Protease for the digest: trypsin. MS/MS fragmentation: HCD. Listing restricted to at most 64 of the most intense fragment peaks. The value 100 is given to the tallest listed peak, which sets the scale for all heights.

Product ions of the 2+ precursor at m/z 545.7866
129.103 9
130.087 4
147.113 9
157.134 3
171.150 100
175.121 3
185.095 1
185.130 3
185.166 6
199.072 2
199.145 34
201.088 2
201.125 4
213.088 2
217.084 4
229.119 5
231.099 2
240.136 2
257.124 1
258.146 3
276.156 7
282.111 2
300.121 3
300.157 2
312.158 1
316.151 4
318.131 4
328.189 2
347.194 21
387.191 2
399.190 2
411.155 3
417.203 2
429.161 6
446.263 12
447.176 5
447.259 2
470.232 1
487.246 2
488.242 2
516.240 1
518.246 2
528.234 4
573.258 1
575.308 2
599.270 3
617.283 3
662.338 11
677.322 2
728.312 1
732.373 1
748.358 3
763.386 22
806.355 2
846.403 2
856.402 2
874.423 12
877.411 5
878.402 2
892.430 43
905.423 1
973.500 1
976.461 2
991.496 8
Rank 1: VVETSEVAEK
ID confidence: very strong
PTMs: none | Chemical formula: C46H79N11O19 | Theoretical neutral mass: 1089.5554 Da | Precursor error: +3.0 ppm | Intensity explained: 81% | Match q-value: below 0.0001
Interpreted peaks:
y1: 147.113
y2: 276.156
y3: 347.194
y4: 446.263
y5: 575.308
y6: 662.338
y7: 763.386
y8: 892.430
y9: 991.496
b2: 199.145
b3: 328.189
y1-H2O: 129.103
y1-NH3: 130.087
y2-H2O: 258.146
y8-H2O: 874.423
y9-H2O++: 487.246
a2: 171.150
int SE-H2O: 199.072
int AE: 201.088
int VE-CO: 201.125
int ET-H2O: 213.088
int SE: 217.084
int VE: 229.119
int ET: 231.099
int ETS-H2O: 300.121
int EVA: 300.157
int SEV: 316.151
int ETS: 318.131
int SEVA: 387.191
int VETS: 417.203
int ETSE: 447.176